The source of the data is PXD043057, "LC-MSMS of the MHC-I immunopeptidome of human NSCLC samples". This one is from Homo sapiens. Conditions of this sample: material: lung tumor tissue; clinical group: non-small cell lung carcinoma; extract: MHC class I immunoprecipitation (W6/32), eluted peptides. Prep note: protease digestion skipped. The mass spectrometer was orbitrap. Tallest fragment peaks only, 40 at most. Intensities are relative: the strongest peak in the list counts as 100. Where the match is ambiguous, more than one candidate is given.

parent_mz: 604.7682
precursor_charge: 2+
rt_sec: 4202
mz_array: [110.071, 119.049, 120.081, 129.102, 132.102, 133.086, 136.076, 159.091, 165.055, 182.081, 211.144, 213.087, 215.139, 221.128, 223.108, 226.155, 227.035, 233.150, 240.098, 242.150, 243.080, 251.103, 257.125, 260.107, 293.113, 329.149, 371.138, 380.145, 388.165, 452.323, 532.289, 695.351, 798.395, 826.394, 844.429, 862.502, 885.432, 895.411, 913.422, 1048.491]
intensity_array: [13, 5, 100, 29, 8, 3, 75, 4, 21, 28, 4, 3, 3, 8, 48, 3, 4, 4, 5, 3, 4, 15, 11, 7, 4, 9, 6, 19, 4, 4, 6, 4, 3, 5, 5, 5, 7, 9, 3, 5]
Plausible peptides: {"SYEMQQLFY": "almost certain"}
Formula: C56H77N11O17S
Mass error: -0.1 ppm
Matched intensity: 64%
Source protein: Chondroitin sulfate synthase 1 (CHSY1, Q86X52)
Residues: 270-278
Organism: Homo sapiens
Precursor neutral mass: 1207.522 Da
Stretches of unproven order: S1-Y2, M4-L7
Assigned peaks: immonium F 120.081, immonium Y 136.076, a2 223.108, y1 182.081, b3 380.145, b2 251.103, int. QQ 257.125, y2 329.149, int. MQ 260.107, int. YE 293.113, int. MQQ 388.165, int. QL 242.150